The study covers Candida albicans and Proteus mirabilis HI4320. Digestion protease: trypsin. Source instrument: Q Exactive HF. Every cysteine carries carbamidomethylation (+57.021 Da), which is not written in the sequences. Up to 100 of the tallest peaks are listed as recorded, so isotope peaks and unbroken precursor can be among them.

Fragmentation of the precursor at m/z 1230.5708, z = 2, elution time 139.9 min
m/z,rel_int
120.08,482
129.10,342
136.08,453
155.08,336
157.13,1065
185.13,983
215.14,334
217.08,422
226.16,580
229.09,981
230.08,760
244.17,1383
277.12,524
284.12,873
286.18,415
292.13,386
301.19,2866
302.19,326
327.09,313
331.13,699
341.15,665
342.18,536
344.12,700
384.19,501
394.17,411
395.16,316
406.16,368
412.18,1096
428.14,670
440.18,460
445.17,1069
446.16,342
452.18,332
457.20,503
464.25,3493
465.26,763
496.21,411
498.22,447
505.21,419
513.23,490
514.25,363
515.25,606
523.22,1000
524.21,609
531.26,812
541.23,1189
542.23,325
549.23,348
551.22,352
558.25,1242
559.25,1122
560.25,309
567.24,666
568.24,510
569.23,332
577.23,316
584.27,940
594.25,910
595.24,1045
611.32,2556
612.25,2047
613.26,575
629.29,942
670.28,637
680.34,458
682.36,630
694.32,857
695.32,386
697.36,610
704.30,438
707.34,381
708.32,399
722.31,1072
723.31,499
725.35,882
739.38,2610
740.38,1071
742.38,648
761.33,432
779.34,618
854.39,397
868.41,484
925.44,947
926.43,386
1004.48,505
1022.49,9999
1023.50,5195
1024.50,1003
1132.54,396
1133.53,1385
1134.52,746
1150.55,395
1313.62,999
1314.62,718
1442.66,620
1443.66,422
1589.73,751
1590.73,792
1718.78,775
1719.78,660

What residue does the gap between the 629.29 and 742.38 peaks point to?
For a gap of 113.09, the match is leucine or isoleucine (L/I), with residue mass 113.08.

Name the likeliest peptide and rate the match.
{"ALTDNNIEFEYQPGEGAFYGPK": "confident"}

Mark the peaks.
y2 = 244.17, y3 = 301.19, y4 = 464.25, y5 = 611.32, y6 = 682.36, y7 = 739.38, y9 = 925.44, y10 = 1022.49, y11 = 1150.55, y12 = 1313.62, y13 = 1442.66, y14 = 1589.73, y15 = 1718.78, b2 = 185.13, b3 = 286.18, b5 = 515.25, b6 = 629.29, b7 = 742.38, y1-H2O = 129.10, y2-H2O = 226.16, y10-H2O = 1004.48, y11-H2O = 1132.54, y11-NH3 = 1133.53, b5-NH3 = 498.22, b7-NH3 = 725.35, b8-NH3 = 854.39, a2 = 157.13, int(PG) = 155.08, int(LT) = 215.14, int(TD) = 217.08, int(NN) = 229.09, int(DN) = 230.08, int(EF) = 277.12, int(PGE) = 284.12, int(YQ) = 292.13, int(TDN) = 331.13, int(PGEG) = 341.15, int(NNI) = 342.18, int(DNN) = 344.12, int(EFE) = 406.16, int(QPGE) = 412.18, int(FEY) = 440.18, int(TDNN) = 445.17, int(DNNI) = 457.20, int(PGEGAF) = 559.25, int(FEYQ) = 568.24, int(EFEY) = 569.23, immonium F = 120.08, immonium Y = 136.08, y3+i = 302.19, y4+i = 465.26, int(PGEGAF)+i = 560.25, y7+i = 740.38, y9+i = 926.43, y10+i = 1023.50, y10+2i = 1024.50, y11-NH3+i = 1134.52, y12+i = 1314.62, y13+i = 1443.66, y14+i = 1590.73, y15+i = 1719.78